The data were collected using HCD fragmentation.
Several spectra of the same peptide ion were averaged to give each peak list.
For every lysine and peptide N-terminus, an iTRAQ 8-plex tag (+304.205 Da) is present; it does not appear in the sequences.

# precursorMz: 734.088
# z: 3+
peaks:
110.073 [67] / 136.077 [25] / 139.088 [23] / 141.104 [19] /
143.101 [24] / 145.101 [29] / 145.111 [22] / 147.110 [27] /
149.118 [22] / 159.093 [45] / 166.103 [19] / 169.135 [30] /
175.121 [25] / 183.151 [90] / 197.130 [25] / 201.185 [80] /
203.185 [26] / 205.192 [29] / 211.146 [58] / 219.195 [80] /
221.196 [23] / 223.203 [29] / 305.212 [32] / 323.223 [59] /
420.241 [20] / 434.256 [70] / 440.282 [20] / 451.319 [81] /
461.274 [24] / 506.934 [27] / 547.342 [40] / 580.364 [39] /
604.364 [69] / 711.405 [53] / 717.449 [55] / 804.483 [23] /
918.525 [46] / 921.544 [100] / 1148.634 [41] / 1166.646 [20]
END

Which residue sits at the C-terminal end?
Lysine, written K.

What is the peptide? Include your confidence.
EIGISNFTIPLMEK
How sure: almost certain, 99%

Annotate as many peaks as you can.
183.151 int IP-CO; 211.146 int IP; 305.212 cleaved tag; 434.256 b1; 451.319 y1; 461.274 y5²⁺; 547.342 b2; 580.364 y2; 604.364 b3; 711.405 y3; 717.449 b4; 804.483 b5; 918.525 b6; 921.544 y5; 1148.634 b8-H2O; 1166.646 b8